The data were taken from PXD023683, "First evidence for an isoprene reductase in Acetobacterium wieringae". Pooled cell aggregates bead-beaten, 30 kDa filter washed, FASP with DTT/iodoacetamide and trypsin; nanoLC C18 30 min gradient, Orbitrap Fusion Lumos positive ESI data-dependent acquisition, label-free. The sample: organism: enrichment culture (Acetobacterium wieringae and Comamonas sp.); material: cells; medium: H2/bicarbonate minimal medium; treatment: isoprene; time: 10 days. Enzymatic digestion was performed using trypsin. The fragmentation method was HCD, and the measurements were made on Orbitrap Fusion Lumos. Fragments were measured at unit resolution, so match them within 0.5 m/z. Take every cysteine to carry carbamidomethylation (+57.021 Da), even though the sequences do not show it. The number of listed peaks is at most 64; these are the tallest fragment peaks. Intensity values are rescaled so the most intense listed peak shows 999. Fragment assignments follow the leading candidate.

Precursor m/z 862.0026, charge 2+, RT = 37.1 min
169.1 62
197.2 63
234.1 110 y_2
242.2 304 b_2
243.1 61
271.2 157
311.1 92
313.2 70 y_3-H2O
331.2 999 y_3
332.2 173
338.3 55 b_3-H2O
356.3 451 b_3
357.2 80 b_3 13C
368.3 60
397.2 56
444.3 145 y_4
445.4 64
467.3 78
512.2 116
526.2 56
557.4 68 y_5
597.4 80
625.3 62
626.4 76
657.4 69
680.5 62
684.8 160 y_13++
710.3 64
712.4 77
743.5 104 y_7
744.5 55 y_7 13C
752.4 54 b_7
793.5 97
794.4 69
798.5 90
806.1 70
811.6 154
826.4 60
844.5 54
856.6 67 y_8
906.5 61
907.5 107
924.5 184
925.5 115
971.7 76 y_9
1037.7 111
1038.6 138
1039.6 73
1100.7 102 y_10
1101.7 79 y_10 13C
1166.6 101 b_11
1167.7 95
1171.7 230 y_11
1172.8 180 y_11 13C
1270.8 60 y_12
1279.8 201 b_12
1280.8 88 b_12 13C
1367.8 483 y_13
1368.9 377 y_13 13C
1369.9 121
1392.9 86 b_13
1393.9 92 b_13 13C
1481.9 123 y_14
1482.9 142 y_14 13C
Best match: IKNPVAEDLSVIIPSK
Posterior probability: 99%
Monoisotopic mass: 1721.9927 Da
Mass error: -1.2 ppm
Explained intensity: 62%
Bonds covered: 12 of 15
Neutral mass: 1721.991 Da